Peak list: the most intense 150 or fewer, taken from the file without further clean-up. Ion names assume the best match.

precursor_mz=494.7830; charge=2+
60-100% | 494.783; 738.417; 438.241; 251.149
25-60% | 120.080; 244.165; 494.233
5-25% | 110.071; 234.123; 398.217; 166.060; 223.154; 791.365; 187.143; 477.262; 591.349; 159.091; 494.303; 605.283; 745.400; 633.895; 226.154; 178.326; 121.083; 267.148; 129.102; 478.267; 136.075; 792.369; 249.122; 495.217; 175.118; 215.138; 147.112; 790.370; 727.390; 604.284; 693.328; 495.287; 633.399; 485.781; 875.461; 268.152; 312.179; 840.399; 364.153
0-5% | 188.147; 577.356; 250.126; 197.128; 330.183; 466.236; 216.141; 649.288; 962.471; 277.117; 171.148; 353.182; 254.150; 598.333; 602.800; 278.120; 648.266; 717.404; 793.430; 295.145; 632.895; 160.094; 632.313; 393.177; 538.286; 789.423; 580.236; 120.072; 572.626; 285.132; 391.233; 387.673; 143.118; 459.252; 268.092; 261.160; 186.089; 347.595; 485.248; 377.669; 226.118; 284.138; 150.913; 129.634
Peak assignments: {"147.112": "y1 +K", "244.165": "y2 +P", "391.233": "y3 +F", "591.349": "y5 +LS", "738.417": "y6 +F", "438.241": "y7++ +H", "251.149": "b2 +LH", "398.217": "b3 +F", "598.333": "b5 +LS", "745.400": "b6 +F", "129.102": "y1-H2O", "226.154": "y2-H2O", "727.390": "b6-H2O", "223.154": "a2", "717.404": "a6", "485.781": "prec-H2O++", "494.783": "prec++", "261.160": "internal FL", "285.132": "internal HF", "485.248": "internal HFLS", "110.071": "imm(H)", "120.080": "imm(F)", "121.083": "imm(F) M+1", "495.287": "prec++ M+1"}
First choice: LHFLSFPK
Conf.: 99%
PTMs: none | Theoretical neutral mass: 987.5542 Da | Precursor error: -2.8 ppm | Matched intensity: 59% | Bond coverage: 6 of 7 | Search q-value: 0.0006 | Termini: one end was not made by the enzyme

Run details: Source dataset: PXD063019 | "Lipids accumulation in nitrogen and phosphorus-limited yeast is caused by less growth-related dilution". Species listed for the study: Yarrowia lipolytica and Rhodotorula toruloides. Conditions of this sample: strain: IFO0880; material: cells; method: label-free data-dependent acquisition, Orbitrap Fusion Lumos. The proteins had been digested by trypsin. Fragmentation | HCD.